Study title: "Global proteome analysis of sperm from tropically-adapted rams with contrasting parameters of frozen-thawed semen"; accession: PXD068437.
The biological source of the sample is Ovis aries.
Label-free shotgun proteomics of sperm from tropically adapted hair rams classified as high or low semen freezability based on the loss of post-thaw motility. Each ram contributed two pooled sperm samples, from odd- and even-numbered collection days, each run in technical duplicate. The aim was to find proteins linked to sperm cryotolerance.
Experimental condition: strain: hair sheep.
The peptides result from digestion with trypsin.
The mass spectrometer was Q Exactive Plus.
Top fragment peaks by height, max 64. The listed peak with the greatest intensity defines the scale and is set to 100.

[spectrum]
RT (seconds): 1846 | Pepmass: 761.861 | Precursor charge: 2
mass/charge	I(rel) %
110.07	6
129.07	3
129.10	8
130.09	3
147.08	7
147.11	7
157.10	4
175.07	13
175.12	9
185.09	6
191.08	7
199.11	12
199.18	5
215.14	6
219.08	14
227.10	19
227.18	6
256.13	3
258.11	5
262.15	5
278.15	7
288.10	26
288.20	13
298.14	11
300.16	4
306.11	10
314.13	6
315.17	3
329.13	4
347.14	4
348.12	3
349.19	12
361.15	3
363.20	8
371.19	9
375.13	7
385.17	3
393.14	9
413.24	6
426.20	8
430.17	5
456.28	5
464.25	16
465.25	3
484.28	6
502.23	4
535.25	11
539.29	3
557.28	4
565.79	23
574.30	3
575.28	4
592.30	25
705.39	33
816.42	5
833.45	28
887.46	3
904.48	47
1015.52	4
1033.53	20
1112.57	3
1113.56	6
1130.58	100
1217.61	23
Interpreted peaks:
y1 +R 175.12
y2 +S 262.15
y3 +T 363.20
y5 +QT 592.30
y6 +L 705.39
y7 +Q 833.45
y8 +A 904.48
y9 +E 1033.53
y10 +P 1130.58
y10^2+ 565.79
y11 +S 1217.61
b2 +SS 175.07
b3 +M 306.11
b4 +S 393.14
y5-H2O 574.30
y5-NH3 575.28
y7-NH3 816.42
y8-NH3 887.46
y9-H2O 1015.52
y10-H2O 1112.57
y10-NH3 1113.56
y10-NH3^2+ 557.28
b3-H2O 288.10
b4-H2O 375.13
a2 147.08
internal SP-CO 157.10
internal SP 185.09
internal SM-CO 191.08
internal PE-CO 199.11
internal SM 219.08
internal PE 227.10
internal PEA 298.14
internal SPE 314.13
internal SPEA 385.17
internal PEAQ 426.20
Best candidate: SSMSPEAQLQTTSR
Conf.: 99%
Modifications: none; Molecular formula: C60H103N19O25S; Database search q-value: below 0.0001; Precursor neutral mass: 1521.707 Da; Stretches of unproven order: Q10-T11